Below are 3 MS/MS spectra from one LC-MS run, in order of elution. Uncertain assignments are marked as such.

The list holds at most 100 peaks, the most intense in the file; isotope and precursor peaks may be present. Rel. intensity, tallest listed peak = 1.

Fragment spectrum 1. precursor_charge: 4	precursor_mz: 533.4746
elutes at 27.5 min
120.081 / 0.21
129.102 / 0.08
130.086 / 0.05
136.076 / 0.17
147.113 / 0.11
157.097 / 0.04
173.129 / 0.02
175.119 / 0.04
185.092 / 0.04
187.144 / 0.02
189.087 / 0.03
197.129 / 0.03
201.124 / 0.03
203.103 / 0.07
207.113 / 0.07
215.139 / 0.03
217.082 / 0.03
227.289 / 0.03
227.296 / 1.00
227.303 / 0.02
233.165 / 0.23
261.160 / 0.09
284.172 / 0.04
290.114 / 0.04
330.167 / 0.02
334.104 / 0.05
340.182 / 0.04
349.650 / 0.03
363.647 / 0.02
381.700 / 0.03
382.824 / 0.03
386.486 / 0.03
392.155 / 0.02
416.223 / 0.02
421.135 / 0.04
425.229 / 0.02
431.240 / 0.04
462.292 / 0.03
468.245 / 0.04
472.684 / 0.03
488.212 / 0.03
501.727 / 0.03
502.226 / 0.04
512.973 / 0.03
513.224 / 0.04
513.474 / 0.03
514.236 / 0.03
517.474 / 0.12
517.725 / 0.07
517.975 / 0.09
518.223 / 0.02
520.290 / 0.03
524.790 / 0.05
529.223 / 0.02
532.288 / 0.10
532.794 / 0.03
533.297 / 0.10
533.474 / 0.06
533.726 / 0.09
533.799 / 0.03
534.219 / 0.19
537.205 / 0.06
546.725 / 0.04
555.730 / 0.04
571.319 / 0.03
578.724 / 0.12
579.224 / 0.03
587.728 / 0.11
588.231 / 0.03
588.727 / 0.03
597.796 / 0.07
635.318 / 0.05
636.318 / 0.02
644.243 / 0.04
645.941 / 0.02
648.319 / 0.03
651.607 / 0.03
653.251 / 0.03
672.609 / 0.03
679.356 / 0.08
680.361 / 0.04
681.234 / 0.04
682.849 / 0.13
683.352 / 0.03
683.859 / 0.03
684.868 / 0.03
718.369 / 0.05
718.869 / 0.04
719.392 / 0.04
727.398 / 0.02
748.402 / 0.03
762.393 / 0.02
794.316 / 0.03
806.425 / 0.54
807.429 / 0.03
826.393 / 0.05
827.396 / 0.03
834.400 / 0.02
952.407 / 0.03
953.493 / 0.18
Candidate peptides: {"PSQM(+31.99)EHAMETMM(+15.99)FTFHK": "about even", "PSQMEHAM(+31.99)ETMM(+15.99)FTFHK": "about even"}
Interpreted peaks, taking the likeliest candidate: 120.081 immonium F, 129.102 y1-H2O, 130.086 y1-NH3, 147.113 y1, 157.097 a2, 185.092 b2, 284.172 y2, 340.182 y5++, 431.240 y3, 472.684 b8++, 517.474 p-CH4SO++++, 517.725 p-CH4SO++++ isotope, 517.975 p-CH4SO++++ 2nd isotope, 518.223 p-CH4SO++++ 3rd isotope, 529.223 p-NH3++++, 533.474 p++++, 533.726 p++++ isotope, 537.205 b9++, 578.724 b10-H2O++, 579.224 b10-H2O++ isotope, 587.728 b10++, 588.231 b10++ isotope, 588.727 b10++ 2nd isotope, 644.243 b11-H2O++, 653.251 b11++, 679.356 y5, 680.361 y5 isotope, 762.393 y6-CH4SO, 826.393 y6, 827.396 y6 isotope

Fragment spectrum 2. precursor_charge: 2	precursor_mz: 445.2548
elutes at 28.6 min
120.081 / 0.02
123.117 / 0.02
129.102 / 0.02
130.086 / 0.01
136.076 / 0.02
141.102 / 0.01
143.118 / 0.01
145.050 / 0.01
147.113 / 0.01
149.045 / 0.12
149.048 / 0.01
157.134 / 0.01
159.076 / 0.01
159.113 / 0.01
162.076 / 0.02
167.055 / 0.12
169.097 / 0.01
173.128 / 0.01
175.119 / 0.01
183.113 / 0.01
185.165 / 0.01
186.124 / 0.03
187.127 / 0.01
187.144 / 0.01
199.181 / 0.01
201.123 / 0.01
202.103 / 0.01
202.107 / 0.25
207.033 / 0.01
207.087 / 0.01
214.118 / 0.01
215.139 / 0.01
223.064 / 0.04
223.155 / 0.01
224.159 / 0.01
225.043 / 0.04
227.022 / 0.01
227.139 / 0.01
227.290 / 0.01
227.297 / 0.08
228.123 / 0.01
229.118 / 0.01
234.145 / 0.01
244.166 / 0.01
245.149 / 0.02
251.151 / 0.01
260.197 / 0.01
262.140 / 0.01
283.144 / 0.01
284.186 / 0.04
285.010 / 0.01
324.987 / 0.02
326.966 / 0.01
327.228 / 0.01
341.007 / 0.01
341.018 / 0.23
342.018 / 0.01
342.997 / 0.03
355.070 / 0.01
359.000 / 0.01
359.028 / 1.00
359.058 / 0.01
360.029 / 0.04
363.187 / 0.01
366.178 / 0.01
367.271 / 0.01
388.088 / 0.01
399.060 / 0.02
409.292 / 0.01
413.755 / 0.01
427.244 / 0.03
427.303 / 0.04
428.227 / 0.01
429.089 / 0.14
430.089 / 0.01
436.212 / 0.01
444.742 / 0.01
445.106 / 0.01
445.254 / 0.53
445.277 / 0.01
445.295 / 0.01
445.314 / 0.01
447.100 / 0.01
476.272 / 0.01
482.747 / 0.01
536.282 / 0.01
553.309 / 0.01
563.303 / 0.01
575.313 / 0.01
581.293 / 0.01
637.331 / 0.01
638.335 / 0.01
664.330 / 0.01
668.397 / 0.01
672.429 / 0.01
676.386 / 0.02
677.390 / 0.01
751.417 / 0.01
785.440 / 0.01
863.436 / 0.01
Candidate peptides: unidentified

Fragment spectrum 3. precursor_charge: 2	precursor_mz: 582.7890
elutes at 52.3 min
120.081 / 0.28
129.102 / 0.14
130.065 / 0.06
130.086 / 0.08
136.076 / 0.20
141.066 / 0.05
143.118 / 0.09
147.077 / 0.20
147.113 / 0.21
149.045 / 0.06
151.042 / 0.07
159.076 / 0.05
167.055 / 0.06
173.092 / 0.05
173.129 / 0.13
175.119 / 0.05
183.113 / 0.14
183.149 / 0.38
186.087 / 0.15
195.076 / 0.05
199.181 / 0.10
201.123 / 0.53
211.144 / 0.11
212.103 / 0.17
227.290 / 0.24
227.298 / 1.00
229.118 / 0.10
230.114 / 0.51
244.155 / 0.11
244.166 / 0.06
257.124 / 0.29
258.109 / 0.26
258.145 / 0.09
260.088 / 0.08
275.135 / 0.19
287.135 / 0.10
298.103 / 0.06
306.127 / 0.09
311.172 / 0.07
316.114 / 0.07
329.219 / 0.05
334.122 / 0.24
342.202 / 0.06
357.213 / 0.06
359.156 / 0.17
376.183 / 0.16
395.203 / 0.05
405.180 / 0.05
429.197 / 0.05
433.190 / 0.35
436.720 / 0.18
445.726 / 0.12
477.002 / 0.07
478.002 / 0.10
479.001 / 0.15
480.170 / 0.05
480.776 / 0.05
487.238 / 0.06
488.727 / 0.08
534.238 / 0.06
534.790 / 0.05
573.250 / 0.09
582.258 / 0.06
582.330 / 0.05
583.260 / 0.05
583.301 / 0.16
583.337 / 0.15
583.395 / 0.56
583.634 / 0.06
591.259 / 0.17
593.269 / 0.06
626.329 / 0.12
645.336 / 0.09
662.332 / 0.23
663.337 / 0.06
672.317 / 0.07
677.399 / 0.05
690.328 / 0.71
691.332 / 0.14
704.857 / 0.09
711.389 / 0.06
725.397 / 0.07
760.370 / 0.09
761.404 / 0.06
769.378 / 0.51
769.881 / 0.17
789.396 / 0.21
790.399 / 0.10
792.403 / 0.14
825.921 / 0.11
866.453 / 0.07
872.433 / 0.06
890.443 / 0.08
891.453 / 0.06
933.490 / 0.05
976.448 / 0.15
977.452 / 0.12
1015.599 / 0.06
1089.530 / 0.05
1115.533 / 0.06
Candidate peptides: {"M(+15.99)WVTGVVTQGA": "highly likely"}
Precursor mass error: -0.9 ppm
Matched intensity: 32%
Residues the ladder does not order: M1-W2, G10-A11
Interpreted peaks: 147.077 y2, 257.124 y3-H2O, 258.109 y3-NH3, 258.145 VTG internal, 275.135 y3, 287.135 TQG internal, 306.127 a2, 316.114 b2-H2O, 334.122 b2, 357.213 VTGV internal, 359.156 y4-NH3, 376.183 y4, 433.190 b3, 534.238 b4, 573.250 b5-H2O, 591.259 b5, 626.329 b6-CH4SO, 662.332 a6, 663.337 a6 isotope, 672.317 b6-H2O, 690.328 b6, 691.332 b6 isotope, 725.397 b7-CH4SO, 761.404 a7, 789.396 b7, 790.399 b7 isotope, 872.433 b8-H2O, 890.443 b8, 891.453 b8 isotope

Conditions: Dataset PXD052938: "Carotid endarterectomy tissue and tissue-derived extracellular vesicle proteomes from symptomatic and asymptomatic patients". Sample organism: Homo sapiens. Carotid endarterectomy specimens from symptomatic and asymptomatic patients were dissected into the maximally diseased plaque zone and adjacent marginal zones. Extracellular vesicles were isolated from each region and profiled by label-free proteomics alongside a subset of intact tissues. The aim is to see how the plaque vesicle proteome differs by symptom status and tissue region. Protease for the digest: trypsin. Precursors were fragmented using HCD; instrument: Orbitrap Exploris 480.